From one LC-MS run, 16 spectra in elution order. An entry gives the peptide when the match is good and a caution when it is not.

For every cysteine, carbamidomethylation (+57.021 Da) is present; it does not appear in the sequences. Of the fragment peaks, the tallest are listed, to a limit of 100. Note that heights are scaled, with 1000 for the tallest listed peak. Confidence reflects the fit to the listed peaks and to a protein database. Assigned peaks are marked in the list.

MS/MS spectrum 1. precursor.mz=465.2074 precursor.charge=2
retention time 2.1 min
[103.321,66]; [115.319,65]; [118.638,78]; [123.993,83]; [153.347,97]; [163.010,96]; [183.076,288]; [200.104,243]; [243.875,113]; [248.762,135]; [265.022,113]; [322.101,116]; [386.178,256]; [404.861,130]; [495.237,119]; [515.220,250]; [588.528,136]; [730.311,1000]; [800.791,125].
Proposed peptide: unidentified

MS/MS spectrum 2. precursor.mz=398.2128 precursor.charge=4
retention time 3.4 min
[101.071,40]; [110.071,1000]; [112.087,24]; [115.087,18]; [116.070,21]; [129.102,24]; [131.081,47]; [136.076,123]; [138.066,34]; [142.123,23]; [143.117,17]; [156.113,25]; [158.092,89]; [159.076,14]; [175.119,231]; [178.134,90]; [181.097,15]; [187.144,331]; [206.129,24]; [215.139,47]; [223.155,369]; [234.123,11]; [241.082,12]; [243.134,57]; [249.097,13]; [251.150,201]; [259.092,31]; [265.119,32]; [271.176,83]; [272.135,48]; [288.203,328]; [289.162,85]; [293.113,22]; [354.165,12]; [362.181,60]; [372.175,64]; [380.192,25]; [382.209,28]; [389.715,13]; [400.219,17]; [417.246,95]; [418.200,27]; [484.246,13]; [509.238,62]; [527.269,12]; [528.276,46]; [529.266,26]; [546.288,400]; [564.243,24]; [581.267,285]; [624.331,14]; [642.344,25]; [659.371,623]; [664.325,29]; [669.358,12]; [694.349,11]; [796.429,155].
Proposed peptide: no confident match

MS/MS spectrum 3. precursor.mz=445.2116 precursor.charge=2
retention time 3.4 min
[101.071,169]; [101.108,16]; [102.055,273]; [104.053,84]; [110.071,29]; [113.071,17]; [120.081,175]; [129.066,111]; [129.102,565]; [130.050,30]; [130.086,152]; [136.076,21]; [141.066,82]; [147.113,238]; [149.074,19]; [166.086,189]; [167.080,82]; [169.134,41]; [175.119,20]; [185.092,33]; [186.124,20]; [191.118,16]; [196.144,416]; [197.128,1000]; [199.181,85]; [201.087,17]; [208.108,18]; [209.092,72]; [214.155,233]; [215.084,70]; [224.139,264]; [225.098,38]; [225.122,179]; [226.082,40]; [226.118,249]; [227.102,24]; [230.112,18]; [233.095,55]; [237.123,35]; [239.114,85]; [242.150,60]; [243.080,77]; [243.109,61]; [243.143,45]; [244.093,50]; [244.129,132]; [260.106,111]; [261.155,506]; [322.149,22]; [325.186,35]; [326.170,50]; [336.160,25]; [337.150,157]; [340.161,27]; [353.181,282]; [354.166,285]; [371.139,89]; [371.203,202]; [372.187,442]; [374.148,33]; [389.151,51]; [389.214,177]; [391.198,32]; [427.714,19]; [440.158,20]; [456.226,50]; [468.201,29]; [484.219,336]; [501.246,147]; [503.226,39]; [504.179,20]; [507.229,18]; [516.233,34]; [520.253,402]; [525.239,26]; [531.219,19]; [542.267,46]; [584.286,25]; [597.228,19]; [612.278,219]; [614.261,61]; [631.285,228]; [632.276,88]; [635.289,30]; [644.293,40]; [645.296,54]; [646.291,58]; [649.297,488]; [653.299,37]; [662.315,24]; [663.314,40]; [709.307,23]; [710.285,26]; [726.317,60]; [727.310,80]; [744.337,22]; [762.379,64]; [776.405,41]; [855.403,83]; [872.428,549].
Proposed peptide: not identified

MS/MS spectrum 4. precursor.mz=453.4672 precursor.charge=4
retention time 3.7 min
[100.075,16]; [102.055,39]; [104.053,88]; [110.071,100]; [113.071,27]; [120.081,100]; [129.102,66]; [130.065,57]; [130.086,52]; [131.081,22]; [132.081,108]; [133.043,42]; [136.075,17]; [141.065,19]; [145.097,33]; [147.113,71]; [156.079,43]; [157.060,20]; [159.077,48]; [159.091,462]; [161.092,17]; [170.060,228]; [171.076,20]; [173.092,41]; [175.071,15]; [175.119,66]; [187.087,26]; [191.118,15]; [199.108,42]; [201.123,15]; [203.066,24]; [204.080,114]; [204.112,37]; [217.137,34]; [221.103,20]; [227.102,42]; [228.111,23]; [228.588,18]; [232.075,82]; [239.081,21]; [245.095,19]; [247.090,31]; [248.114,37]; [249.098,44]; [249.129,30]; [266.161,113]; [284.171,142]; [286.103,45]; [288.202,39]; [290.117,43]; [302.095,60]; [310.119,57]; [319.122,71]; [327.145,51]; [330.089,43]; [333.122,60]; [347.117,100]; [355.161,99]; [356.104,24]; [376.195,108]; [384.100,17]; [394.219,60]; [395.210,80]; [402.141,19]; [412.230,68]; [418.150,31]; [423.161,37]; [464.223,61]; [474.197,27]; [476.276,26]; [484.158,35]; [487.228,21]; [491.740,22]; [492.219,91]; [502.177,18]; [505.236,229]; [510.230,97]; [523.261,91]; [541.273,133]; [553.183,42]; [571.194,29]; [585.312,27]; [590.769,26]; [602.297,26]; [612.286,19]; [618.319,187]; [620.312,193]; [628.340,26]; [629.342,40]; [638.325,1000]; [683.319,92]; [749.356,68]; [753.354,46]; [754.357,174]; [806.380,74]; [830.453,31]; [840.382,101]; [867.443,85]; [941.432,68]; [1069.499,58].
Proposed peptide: no confident match
Some peaks fit a peptide that may have been co-isolated: WCATSDPEQHK, charge 3, m/z 453.53; its peaks: y1 147.113, y2 284.171, b2 347.117, y3 412.230, y4 541.273, y5 638.325, y6 753.354, y7 840.382, y8 941.432

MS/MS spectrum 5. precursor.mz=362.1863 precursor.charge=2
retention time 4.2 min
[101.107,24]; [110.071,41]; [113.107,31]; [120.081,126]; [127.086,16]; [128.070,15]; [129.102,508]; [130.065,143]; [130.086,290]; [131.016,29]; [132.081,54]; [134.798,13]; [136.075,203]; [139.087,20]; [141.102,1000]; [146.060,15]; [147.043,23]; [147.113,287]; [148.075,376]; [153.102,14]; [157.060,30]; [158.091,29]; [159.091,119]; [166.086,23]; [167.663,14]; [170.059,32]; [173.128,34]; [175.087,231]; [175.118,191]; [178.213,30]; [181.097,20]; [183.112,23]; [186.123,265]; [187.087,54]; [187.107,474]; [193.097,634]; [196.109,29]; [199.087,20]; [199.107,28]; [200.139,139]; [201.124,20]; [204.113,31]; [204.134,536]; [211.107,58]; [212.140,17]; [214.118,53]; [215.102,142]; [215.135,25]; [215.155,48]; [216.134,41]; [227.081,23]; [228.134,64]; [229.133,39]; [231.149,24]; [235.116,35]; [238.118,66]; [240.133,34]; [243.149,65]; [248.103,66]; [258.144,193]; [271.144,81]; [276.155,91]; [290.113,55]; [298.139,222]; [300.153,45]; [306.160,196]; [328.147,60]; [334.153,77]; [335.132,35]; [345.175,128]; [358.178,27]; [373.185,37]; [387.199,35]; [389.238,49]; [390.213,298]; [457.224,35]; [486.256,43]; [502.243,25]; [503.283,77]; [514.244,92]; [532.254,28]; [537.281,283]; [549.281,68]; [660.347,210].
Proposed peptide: unknown

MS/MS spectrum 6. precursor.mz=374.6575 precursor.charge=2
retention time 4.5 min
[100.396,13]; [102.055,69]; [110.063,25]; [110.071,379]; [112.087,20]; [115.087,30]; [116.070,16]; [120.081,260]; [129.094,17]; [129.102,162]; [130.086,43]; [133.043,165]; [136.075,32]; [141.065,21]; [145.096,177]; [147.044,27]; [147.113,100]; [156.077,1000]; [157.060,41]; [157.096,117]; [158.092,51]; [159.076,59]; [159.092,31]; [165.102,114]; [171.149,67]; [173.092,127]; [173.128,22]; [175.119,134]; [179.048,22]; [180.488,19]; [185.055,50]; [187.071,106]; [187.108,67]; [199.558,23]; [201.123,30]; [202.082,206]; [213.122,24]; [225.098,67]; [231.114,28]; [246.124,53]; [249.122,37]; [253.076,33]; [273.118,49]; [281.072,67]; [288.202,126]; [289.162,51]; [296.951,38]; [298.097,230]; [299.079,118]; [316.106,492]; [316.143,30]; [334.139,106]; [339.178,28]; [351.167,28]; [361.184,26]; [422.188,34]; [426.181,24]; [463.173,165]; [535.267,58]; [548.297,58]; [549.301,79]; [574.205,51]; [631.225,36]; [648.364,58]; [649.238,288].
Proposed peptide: not identified

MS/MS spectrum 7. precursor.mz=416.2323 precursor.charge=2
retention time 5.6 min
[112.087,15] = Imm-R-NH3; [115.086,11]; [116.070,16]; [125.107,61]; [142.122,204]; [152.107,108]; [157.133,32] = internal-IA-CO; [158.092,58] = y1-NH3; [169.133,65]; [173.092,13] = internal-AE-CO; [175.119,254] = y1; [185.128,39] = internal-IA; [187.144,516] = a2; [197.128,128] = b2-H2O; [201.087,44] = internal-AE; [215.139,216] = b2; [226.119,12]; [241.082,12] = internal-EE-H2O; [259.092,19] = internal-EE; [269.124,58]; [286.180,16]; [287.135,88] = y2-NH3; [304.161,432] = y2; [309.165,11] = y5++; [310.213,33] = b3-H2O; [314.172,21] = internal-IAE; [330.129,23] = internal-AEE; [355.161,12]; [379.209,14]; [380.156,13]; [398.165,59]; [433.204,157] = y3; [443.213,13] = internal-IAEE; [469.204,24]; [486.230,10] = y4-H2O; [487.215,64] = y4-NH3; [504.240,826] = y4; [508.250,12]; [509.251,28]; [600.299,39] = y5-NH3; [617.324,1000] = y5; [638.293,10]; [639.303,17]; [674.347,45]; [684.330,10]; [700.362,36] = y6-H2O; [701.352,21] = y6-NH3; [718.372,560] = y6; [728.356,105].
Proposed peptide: LTIAEER (45%); or LTLAEER (45%)

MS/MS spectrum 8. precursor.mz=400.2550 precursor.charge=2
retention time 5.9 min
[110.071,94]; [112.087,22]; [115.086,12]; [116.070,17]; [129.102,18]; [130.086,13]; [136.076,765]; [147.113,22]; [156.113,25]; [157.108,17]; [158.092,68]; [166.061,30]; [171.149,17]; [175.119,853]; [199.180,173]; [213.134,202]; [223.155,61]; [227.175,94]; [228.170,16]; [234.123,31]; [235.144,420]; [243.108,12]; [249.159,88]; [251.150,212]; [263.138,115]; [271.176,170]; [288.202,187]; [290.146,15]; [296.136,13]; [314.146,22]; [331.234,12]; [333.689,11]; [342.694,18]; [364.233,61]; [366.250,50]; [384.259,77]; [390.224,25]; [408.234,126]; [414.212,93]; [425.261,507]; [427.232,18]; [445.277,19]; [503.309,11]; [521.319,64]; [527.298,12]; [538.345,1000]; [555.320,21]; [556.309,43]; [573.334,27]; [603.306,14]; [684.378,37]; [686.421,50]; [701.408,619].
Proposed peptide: unassigned

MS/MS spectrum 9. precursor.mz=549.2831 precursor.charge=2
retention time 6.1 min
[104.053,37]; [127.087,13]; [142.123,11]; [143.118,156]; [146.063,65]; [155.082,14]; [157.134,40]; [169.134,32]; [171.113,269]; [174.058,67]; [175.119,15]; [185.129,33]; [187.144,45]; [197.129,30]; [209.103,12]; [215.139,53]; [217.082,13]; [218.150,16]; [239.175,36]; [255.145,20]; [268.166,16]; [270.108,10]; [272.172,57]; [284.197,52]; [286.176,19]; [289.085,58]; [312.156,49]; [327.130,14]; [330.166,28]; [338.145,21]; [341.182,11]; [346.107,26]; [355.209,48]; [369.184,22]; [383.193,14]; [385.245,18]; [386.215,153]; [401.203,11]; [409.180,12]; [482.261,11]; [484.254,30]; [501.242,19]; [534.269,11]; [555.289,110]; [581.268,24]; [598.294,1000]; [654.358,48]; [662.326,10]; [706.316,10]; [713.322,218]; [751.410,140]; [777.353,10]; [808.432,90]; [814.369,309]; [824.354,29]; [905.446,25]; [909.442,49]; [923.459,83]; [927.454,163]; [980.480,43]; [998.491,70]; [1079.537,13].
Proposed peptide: no reliable match

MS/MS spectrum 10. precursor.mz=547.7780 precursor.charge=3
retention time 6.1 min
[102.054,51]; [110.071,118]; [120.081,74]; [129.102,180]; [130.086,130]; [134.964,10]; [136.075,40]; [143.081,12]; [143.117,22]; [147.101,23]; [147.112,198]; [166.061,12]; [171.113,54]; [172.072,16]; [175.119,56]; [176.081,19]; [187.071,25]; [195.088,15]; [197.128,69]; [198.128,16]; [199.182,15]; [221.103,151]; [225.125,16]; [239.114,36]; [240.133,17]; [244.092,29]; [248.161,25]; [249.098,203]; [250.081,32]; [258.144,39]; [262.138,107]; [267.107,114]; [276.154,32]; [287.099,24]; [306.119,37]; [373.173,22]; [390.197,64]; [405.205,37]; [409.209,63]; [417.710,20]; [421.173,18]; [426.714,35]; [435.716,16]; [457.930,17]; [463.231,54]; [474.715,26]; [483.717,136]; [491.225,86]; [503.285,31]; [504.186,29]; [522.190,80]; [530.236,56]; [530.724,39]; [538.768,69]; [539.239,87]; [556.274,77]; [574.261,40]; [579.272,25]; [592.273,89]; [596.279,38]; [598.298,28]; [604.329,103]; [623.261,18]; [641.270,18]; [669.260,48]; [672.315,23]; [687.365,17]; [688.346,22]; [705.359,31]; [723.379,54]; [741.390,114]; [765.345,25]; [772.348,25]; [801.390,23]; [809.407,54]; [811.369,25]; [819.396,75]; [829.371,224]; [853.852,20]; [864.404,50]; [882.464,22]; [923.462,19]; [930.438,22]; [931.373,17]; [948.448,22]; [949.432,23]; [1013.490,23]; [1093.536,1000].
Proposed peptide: no reliable match

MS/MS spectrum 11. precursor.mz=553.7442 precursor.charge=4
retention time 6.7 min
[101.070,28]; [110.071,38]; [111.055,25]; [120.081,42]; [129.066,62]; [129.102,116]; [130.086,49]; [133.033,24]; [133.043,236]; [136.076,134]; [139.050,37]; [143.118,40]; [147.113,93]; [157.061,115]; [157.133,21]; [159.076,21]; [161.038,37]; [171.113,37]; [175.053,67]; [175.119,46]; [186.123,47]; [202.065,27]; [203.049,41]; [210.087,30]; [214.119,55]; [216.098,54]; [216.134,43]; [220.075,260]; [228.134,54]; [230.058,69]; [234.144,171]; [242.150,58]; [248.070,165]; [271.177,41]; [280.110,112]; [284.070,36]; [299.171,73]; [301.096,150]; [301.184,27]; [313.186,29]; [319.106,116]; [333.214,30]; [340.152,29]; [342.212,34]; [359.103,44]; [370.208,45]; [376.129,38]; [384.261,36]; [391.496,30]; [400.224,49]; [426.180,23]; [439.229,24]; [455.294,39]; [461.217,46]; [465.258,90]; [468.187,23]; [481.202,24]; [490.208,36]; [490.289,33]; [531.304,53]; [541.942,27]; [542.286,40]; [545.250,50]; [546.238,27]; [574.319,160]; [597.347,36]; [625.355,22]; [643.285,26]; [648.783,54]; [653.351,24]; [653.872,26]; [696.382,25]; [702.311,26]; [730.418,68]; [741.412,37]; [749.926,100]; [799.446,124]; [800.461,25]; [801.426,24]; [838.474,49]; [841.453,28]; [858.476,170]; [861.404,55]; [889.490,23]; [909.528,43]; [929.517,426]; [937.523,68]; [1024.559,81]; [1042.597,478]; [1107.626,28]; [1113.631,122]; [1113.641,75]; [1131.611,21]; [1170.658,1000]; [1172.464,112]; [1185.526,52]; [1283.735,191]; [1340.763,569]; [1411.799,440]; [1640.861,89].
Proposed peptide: unidentified

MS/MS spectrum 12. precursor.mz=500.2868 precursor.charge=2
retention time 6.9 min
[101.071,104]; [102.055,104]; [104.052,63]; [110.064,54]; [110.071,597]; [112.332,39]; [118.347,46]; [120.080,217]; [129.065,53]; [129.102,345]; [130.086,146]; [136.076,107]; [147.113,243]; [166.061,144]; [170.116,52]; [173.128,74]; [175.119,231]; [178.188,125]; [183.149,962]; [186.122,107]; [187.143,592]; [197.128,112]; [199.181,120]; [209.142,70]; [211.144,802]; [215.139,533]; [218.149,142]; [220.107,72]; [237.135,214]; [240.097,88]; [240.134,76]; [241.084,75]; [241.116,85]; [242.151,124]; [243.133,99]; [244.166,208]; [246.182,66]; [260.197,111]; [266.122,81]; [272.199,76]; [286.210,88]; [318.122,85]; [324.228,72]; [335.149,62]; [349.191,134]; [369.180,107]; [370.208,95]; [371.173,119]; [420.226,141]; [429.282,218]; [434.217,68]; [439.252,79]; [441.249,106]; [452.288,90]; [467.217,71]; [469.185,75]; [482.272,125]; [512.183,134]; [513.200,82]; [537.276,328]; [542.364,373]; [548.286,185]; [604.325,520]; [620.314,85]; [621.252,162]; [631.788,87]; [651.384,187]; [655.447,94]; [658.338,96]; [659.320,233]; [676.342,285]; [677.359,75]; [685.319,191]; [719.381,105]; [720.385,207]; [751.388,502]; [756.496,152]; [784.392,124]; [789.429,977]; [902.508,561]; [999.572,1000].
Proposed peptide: none found

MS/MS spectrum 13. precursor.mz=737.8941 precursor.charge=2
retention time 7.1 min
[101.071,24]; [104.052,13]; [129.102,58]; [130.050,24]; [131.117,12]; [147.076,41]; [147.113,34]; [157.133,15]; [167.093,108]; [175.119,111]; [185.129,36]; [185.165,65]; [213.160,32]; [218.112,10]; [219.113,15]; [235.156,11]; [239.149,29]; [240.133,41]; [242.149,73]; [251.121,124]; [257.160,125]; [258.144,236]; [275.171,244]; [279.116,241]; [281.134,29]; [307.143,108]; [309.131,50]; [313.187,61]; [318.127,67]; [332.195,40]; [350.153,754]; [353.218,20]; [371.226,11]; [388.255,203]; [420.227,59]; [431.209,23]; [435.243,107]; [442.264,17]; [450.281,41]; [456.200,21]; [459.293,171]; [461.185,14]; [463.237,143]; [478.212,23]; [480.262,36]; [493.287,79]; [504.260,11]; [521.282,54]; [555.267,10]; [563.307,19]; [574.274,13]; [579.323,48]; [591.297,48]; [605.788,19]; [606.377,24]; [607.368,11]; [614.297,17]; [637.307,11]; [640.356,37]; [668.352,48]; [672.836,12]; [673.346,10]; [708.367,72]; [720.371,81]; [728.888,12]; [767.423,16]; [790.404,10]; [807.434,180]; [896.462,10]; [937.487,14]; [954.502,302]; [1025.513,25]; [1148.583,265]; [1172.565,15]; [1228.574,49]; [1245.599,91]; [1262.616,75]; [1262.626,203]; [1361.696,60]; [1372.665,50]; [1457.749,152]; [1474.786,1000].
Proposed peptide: none found

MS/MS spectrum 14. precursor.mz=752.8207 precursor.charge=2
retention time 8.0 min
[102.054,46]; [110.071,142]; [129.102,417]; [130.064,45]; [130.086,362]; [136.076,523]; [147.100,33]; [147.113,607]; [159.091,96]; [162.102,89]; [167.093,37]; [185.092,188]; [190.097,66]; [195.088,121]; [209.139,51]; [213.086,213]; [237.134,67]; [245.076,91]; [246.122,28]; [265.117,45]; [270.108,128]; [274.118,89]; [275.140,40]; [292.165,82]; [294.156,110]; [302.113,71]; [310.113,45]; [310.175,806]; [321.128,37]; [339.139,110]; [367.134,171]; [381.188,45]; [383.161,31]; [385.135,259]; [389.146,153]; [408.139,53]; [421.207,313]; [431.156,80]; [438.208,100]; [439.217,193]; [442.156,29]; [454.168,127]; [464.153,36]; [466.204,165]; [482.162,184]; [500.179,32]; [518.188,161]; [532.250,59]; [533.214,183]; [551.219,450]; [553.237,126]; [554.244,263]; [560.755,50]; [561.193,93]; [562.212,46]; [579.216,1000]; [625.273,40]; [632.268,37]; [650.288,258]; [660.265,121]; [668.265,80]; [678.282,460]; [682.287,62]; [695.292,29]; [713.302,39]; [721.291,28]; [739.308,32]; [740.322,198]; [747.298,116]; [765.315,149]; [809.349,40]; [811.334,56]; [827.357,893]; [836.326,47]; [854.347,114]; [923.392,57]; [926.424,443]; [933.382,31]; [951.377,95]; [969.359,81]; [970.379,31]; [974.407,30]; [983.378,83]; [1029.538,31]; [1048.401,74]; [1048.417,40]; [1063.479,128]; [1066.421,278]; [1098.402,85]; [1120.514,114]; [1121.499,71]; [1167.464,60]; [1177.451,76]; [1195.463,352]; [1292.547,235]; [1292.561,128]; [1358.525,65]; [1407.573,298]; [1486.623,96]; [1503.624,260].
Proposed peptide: none found

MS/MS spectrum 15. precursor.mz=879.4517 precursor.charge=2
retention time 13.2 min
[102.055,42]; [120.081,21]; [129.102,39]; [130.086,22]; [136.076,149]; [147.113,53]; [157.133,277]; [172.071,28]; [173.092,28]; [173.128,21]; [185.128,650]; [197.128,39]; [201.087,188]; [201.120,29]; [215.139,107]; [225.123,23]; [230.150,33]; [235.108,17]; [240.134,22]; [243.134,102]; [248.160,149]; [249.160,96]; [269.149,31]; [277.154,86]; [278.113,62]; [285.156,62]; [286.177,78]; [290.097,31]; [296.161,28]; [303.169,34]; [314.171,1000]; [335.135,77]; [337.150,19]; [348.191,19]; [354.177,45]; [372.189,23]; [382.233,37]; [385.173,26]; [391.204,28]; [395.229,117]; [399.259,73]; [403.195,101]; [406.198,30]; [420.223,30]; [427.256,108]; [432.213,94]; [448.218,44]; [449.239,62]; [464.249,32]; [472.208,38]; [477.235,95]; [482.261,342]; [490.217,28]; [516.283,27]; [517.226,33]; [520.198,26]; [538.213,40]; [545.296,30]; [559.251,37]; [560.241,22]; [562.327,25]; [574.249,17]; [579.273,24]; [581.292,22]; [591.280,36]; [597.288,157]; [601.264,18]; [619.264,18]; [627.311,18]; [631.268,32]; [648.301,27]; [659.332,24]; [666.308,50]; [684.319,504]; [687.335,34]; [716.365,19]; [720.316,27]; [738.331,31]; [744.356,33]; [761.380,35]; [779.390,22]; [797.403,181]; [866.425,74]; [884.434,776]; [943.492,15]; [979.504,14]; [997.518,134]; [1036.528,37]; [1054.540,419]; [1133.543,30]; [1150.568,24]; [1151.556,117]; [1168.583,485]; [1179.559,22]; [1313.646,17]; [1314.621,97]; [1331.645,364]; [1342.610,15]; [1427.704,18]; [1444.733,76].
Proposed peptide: no reliable match

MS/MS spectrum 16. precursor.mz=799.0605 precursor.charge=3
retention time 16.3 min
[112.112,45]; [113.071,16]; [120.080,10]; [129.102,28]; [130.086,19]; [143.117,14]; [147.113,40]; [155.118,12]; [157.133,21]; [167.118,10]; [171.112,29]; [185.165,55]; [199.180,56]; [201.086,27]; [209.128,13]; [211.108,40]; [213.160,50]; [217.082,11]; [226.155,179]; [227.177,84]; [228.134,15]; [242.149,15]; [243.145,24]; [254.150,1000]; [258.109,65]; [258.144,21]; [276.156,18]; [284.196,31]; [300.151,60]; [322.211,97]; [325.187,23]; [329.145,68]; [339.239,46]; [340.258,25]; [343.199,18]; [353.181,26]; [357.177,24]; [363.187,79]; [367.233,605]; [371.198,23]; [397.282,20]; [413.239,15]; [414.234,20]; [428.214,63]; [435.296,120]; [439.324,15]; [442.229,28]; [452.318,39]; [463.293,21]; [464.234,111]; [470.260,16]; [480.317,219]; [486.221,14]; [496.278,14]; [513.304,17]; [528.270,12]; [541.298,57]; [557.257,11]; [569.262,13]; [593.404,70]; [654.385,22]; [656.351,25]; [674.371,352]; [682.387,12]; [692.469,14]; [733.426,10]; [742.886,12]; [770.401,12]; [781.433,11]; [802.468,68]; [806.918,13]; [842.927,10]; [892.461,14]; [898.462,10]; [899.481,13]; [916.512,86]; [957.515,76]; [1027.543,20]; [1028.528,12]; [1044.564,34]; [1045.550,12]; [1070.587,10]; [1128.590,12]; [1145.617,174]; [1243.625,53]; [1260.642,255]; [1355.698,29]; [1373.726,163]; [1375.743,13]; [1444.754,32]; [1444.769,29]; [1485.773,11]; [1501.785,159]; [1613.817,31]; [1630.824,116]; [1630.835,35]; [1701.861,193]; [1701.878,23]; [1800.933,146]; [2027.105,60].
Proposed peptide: unidentified

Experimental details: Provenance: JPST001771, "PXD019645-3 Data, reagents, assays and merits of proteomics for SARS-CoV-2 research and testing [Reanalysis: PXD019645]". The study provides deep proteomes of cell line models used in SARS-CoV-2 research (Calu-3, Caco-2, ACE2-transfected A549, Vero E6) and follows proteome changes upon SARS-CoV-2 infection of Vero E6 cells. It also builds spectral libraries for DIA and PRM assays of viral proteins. Conditions of this sample: material: cells. The proteins were cleaved with trypsin. MS instrument: Orbitrap Fusion Lumos.